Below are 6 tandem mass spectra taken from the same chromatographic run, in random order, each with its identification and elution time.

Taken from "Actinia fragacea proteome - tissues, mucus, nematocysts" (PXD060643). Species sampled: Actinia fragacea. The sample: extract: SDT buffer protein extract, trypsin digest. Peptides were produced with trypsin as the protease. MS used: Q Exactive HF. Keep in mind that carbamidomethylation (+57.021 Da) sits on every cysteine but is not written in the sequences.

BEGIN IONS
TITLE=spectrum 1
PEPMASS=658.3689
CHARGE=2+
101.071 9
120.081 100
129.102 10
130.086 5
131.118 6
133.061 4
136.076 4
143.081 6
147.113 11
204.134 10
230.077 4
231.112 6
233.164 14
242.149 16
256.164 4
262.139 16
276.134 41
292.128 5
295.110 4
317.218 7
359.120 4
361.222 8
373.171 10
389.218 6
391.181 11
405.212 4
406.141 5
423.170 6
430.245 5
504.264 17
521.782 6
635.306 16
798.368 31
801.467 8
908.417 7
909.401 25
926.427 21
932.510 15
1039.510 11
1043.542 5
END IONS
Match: AALQMEELLIGK
Match probability: 99%
Also possible: none found
Peak labels: immonium Q at 101.071, y1-H2O at 129.102, y1-NH3 at 130.086, b2 at 143.081, y1 at 147.113, y2 at 204.134, b3 at 256.164, y3 at 317.218, y9-H2O++ at 521.782, y7 at 801.467, y8 at 932.510, y9-NH3 at 1043.542
Recorded at 63.3 min

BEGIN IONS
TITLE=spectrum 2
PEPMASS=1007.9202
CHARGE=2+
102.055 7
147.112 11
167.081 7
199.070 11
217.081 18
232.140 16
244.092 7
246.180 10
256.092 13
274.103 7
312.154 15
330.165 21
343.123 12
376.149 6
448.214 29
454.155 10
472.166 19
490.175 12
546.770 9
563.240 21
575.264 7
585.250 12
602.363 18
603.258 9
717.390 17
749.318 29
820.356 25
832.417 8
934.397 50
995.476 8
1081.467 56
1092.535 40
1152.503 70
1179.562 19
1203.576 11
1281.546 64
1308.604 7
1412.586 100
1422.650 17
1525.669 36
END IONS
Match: GSESEIMEAFNAWDSEGR
Match probability: 90%
Also possible: none found
Peak labels: immonium E at 102.055, int. SE-H2O at 199.070, int. SE at 217.081, y2 at 232.140, b3-H2O at 256.092, b3 at 274.103, int. SEI-H2O at 312.154, int. SEI at 330.165, b4-H2O at 343.123, y4 at 448.214, b5-H2O at 472.166, b5 at 490.175, y5 at 563.240, a6 at 575.264, b6-H2O at 585.250, b6 at 603.258, y6 at 749.318, y7 at 820.356, y10 at 1152.503, y11 at 1281.546, y12 at 1412.586, y13 at 1525.669
Recorded at 74.2 min

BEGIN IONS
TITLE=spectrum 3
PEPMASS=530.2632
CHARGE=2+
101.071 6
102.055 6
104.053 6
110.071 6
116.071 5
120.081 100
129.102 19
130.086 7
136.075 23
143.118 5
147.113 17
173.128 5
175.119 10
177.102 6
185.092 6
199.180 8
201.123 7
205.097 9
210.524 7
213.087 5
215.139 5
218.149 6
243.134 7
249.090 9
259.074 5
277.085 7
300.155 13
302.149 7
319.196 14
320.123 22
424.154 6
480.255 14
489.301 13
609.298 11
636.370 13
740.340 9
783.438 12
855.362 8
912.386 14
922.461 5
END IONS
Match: M[+15.9949]EFFGITAK
Match probability: 99%
Also possible: none found
Peak labels: immonium E at 102.055, immonium M at 104.053, immonium F at 120.081, y1-H2O at 129.102, y1-NH3 at 130.086, y1 at 147.113, int. FG-CO at 177.102, y2-NH3 at 201.123, int. FG at 205.097, b2-CH4SO at 213.087, int. IT at 215.139, y2 at 218.149, a2 at 249.090, b2-H2O at 259.074, b2 at 277.085, y3 at 319.196, b3 at 424.154, y5 at 489.301, y6 at 636.370, y7 at 783.438
Recorded at 46.2 min

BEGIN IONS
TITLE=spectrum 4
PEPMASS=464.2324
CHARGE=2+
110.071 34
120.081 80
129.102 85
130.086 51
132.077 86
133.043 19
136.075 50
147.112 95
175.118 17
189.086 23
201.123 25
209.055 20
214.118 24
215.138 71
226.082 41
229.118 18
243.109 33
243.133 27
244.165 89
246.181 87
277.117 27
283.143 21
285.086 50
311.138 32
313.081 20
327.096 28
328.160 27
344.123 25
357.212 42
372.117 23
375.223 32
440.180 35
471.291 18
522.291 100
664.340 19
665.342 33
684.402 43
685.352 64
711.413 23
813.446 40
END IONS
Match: NQYFEVK
Match probability: 99%
Also possible: none found
Peak labels: immonium F at 120.081, y1-H2O at 129.102, y1-NH3 at 130.086, immonium Y at 136.075, y1 at 147.112, int. EV-CO at 201.123, b2-NH3 at 226.082, int. EV at 229.118, b2 at 243.109, y2 at 246.181, int. FE at 277.117, int. YF-CO at 283.143, int. YF at 311.138, y3-H2O at 357.212, y3 at 375.223, int. YFE at 440.180, y4 at 522.291, y5 at 685.352
Recorded at 27.5 min

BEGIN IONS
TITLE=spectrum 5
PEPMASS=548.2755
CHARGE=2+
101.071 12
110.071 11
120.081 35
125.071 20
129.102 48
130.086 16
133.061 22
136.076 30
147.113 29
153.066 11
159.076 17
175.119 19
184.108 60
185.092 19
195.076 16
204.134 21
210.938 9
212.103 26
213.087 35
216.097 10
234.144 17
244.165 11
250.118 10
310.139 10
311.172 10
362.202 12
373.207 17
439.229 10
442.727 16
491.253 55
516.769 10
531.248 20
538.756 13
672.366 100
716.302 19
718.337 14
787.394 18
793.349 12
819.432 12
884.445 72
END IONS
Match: NPPDPNVQSK
Match probability: 99%
Also possible: none found
Peak labels: immonium Q at 101.071, y1-H2O at 129.102, y1-NH3 at 130.086, y1 at 147.113, a2 at 184.108, int. PD-CO at 185.092, b2-NH3 at 195.076, b2 at 212.103, int. PD at 213.087, int. QS at 216.097, y2 at 234.144, int. PPD at 310.139, int. PNV at 311.172, y3 at 362.202, int. PNVQ at 439.229, y8++ at 442.727, y9++ at 491.253, y6 at 672.366, y7 at 787.394, y8 at 884.445
Recorded at 12.8 min

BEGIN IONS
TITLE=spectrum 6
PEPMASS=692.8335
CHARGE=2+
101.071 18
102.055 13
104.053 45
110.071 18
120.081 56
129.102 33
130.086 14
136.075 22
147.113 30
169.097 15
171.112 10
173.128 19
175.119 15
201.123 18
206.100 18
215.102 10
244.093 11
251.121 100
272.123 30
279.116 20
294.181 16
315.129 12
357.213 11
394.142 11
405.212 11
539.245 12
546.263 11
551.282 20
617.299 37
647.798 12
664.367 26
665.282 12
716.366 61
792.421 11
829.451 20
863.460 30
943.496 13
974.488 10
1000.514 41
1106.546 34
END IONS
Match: MFDQAQIQEFK
Match probability: 99%
Also possible: none found
Peak labels: immonium Q at 101.071, immonium E at 102.055, immonium M at 104.053, immonium F at 120.081, y1-H2O at 129.102, y1-NH3 at 130.086, y1 at 147.113, int. DQ at 244.093, a2 at 251.121, b2 at 279.116, y2 at 294.181, int. DQA at 315.129, b3 at 394.142, y3-H2O at 405.212, y4 at 551.282, y5 at 664.367, y6 at 792.421, y7 at 863.460, y8-NH3 at 974.488, y9 at 1106.546
Recorded at 48.0 min